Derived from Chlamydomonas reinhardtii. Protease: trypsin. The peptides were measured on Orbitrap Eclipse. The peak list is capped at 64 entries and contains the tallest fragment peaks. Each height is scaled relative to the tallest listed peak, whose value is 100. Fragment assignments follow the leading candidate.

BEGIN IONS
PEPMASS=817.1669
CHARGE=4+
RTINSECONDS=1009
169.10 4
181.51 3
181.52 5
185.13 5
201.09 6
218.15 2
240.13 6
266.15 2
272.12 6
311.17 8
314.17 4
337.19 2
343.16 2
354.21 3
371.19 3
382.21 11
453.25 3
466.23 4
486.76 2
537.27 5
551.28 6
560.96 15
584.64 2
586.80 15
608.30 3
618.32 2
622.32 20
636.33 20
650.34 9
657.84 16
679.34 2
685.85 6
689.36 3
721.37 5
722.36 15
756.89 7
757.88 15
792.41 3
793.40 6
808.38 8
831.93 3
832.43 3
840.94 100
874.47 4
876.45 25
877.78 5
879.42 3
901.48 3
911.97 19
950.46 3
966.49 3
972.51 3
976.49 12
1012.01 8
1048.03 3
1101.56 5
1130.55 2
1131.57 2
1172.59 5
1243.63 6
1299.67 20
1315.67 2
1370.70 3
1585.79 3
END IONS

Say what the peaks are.
  218.15 y2
  689.36 y8
  874.47 y10
  1131.57 y13
  1299.67 y15
  650.34 y15++
  1370.70 y16
  685.85 y16++
  721.37 y17++
  756.89 y18++
  792.41 y19++
  840.94 y20++
  560.96 y20+++
  876.45 y21++
  584.64 y21+++
  911.97 y22++
  976.49 y23++
  1012.01 y24++
  1315.67 y31++
  185.13 b2
  314.17 b3
  371.19 b4
  636.33 b7
  901.48 b10
  972.51 b11
  1101.56 b12
  1172.59 b13
  1243.63 b14
  1585.79 b18
  831.93 y20-H2O++
  618.32 b7-H2O
  169.10 internal PA
  201.09 internal AE
  240.13 internal PAA
  266.15 internal PPA
  272.12 internal AAE
  311.17 internal AAPA
  337.19 internal APPA
  343.16 internal AAEA
  382.21 internal PAAAA
  466.23 internal PPAAE
  537.27 internal PPAAEA
  832.43 y20-H2O++ M+1

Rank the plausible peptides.
ALEGPPAPPAAEAAAEAAPAAAAPAAADGKGGKGGDAK
Match confidence: high

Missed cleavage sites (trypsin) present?
2, on the C-terminal side of K30 and K33.

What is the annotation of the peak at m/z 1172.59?
The m/z 1172.59 peak is b13, meaning the first 13 residues (ALEGPPAPPAAEA), charge 1+.